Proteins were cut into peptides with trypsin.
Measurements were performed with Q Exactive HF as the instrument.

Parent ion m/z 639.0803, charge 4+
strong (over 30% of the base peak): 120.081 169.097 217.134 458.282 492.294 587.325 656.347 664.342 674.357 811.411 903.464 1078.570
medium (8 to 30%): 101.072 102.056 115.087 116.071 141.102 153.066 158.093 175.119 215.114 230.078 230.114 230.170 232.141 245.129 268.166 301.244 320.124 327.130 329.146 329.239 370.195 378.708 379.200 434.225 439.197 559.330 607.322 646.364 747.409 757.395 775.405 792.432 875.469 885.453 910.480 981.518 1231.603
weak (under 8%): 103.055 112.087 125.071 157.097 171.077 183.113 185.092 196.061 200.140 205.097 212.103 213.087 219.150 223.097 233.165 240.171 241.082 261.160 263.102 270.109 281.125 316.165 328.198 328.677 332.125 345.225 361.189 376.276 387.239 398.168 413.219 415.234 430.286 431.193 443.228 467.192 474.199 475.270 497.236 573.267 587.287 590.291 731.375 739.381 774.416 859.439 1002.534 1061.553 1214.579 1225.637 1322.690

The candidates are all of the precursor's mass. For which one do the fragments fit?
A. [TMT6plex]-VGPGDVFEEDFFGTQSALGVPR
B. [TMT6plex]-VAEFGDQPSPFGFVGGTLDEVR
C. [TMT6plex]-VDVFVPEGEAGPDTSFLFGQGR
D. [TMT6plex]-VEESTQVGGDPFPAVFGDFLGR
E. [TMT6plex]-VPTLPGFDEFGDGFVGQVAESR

D fits best. Matched fragment ions of the b and y series: 2 for A, 2 for B, 3 for C, 20 for D and 2 for E.

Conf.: 0.99
Peaks accounted for: 101.072 = immonium Q, 102.056 = immonium E, 112.087 = immonium R-NH3, 120.081 = immonium F, 141.102 = internal PA-CO, 157.097 = internal VG, 158.093 = y1-NH3, 169.097 = internal PA, 175.119 = y1, 185.092 = internal DP-CO, 205.097 = internal FG, 212.103 = internal TQ-H2O, 213.087 = internal DP, 215.114 = y2-NH3, 217.134 = internal PF-CO, 230.078 = internal GGD, 230.114 = internal TQ, 230.170 = whole tag, 232.141 = y2, 233.165 = internal FL-CO, 245.129 = internal PF, 261.160 = internal FL, 263.102 = internal DF, 268.166 = internal PAV, 270.109 = internal GDP, 301.244 = a1, 316.165 = internal FPA, 320.124 = internal FGD, 327.130 = internal GGDP, 328.198 = y3-NH3, 329.146 = internal VGGD, 329.239 = b1, 345.225 = y3, 413.219 = internal PFPA, 415.234 = internal FPAV, 430.286 = a2, 458.282 = b2, 467.192 = internal FGDF, 475.270 = y4-NH3, 492.294 = y4, 559.330 = a3, 587.287 = internal PAVFGD, 587.325 = b3, 590.291 = y5-NH3, 607.322 = y5, 646.364 = a4, 656.347 = b4-H2O, 664.342 = y6, 674.357 = b4, 747.409 = a5, 757.395 = b5-H2O, 775.405 = b5, 811.411 = y7, 875.469 = a6, 885.453 = b6-H2O, 903.464 = b6, 910.480 = y8, 981.518 = y9, 1002.534 = b7, 1061.553 = y10-NH3, 1078.570 = y10, 1214.579 = b10-NH3, 1225.637 = y11, 1231.603 = b10, 1322.690 = y12